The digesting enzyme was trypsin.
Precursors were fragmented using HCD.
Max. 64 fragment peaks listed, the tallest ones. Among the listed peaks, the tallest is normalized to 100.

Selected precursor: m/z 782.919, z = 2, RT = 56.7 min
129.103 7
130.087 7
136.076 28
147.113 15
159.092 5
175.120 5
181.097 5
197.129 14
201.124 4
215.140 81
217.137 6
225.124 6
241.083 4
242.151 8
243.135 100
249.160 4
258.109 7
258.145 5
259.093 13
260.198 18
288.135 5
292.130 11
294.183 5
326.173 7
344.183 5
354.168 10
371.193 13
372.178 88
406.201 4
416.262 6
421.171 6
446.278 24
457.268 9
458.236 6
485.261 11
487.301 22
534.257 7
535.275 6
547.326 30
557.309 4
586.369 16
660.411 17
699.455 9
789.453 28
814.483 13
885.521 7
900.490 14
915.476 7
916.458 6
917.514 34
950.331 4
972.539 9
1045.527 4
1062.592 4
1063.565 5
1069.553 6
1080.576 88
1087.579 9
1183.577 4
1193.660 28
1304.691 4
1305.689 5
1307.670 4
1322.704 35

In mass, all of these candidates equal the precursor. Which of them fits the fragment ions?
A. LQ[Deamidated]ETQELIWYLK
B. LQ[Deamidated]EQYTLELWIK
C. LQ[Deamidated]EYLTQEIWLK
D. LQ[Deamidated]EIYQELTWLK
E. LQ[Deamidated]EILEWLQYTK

D. b and y ions matched to peaks: 6 for A, 7 for B, 8 for C, 13 for D and 7 for E.

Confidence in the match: 99%
Labelled peaks:
  147.113 y1
  260.198 y2
  446.278 y3
  547.326 y4
  660.411 y5
  789.453 y6
  917.514 y7
  1080.576 y8
  1193.660 y9
  1322.704 y10
  243.135 b2
  372.178 b3
  485.261 b4
  129.103 y1-H2O
  130.087 y1-NH3
  900.490 y7-NH3
  1304.691 y10-H2O
  1305.689 y10-NH3
  225.124 b2-H2O
  354.168 b3-H2O
  215.140 a2
  344.183 a3
  457.268 a4
  241.083 Q[Deamidated]E-H2O internal
  258.109 QE internal
  259.093 Q[Deamidated]E internal
  288.135 TW internal
  292.130 YQ internal
  371.193 QEL internal
  406.201 EIY internal
  421.171 YQE internal
  534.257 EIYQ internal
  136.076 Y immonium
  159.092 W immonium